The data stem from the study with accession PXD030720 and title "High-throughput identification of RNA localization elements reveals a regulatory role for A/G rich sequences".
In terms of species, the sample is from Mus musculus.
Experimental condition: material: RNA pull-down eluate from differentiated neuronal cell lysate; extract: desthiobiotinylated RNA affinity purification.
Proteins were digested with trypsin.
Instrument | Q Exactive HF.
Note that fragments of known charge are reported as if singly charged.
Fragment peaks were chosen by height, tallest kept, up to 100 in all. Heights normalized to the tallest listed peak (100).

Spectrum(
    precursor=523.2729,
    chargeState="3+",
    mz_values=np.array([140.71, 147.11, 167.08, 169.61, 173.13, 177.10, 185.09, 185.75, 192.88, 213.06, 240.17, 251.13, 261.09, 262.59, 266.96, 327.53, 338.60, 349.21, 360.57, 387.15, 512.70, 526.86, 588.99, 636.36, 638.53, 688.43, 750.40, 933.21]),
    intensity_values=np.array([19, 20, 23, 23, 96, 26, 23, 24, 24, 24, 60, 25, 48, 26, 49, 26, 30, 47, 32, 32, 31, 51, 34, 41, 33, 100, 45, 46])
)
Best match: EMMLSIINSSITTK
Conf.: 0.90
Modified residues: none
Formula: C66H118N16O23S2
Bond coverage: 5 of 13
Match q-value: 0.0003
Protein: T-complex protein 1 subunit gamma (Cct3, P80318)
Position in protein: 150-163
Protein's organism: Mus musculus
Observed mass: 1566.797 Da
Peaks accounted for:
- 261.09: b2
- 349.21: y3
- 750.40: y7
- 636.36: y6
- 147.11: y1